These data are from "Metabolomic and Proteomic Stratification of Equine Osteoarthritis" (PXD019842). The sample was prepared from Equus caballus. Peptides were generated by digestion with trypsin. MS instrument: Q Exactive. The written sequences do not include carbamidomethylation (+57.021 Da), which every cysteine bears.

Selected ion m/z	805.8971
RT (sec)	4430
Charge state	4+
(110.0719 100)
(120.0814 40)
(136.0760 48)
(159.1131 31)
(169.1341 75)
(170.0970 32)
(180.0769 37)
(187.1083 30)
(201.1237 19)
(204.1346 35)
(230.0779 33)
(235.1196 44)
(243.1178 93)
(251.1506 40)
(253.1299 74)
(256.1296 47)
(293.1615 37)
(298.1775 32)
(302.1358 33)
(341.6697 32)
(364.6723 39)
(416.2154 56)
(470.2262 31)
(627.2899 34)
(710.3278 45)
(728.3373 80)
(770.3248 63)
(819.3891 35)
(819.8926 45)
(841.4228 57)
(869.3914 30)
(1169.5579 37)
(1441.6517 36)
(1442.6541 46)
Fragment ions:
m/z 110.0719: imm H
m/z 120.0814: imm F
m/z 187.1083: y2-NH3
m/z 201.1237: internal IS
m/z 204.1346: y2
m/z 230.0779: internal DN
m/z 235.1196: internal HP
m/z 251.1506: b2
m/z 298.1775: internal PVT
m/z 302.1358: y3-NH3
m/z 364.6723: b6++
m/z 416.2154: y4
m/z 470.2262: internal PVTGD
m/z 627.2899: b5
m/z 710.3278: b6-H2O
m/z 728.3373: b6
m/z 770.3248: y7
m/z 819.3891: y15++
m/z 819.8926: y15++ iso1
m/z 841.4228: b7
m/z 869.3914: y8
m/z 1169.5579: b10
m/z 1441.6517: y13
m/z 1442.6541: y13 iso1
Rank 1: HLDFNTLVDNISVDPVTGDLWVGCHPN(+0.98)GK 90%
PTMs: deamidation on N27
Molecular formula: C142H214N38O46S
Mass error: +9.2 ppm
Matched intensity: 67%
Backbone bonds with an ion: 11 of 28
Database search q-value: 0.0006
Observed mass: 3219.559 Da